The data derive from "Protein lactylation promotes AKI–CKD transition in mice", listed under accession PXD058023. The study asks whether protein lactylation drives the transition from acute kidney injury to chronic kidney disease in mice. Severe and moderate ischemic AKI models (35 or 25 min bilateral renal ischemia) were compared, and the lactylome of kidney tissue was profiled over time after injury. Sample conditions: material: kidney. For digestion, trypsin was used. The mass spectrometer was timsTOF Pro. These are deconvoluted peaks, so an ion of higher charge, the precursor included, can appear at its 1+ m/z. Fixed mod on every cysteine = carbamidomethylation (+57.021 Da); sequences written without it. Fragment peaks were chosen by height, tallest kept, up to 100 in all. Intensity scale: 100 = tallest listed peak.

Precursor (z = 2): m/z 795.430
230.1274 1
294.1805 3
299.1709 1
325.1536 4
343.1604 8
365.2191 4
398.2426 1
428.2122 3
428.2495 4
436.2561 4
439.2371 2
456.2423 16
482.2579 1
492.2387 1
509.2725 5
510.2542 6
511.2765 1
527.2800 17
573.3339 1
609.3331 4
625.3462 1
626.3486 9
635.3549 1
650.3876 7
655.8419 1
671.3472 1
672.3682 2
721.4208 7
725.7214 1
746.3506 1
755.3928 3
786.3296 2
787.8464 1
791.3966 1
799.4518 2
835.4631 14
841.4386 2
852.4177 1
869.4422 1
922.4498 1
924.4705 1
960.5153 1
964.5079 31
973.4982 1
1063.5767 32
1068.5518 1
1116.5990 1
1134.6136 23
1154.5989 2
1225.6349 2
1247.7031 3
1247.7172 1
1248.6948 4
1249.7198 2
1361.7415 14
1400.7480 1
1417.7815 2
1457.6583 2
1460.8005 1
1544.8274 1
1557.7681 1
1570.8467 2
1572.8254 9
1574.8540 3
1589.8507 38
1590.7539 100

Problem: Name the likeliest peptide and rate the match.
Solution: EVNLAVENAK[hydroxyisobutyryl]AAFK
Match confidence: 90%
Close rivals: none in contention

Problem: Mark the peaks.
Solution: 294.1805 = y2; 299.1709 = int NLA; 325.1536 = b3-H2O; 343.1604 = b3; 365.2191 = y3; 428.2495 = a4; 436.2561 = y4; 456.2423 = b4; 509.2725 = b5-H2O; 510.2542 = b5-NH3; 527.2800 = b5; 609.3331 = b6-NH3; 626.3486 = b6; 650.3876 = y5; 672.3682 = y12-H2O++; 721.4208 = y6; 755.3928 = b7; 835.4631 = y7; 841.4386 = a8; 852.4177 = b8-NH3; 869.4422 = b8; 922.4498 = b9-H2O; 964.5079 = y8; 1063.5767 = y9; 1116.5990 = y10-H2O; 1134.6136 = y10; 1154.5989 = b10; 1225.6349 = b11; 1247.7031 = y11; 1361.7415 = y12; 1460.8005 = y13; 1589.8507 = prec

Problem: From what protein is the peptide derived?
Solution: 4-trimethylaminobutyraldehyde dehydrogenase (Aldh9a1, Q9JLJ2), residues 50 to 63.

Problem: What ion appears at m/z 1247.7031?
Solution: m/z 1247.7031 is due to y11, that is, the last 11 residues (LAVENAKAAFK), charge 1+.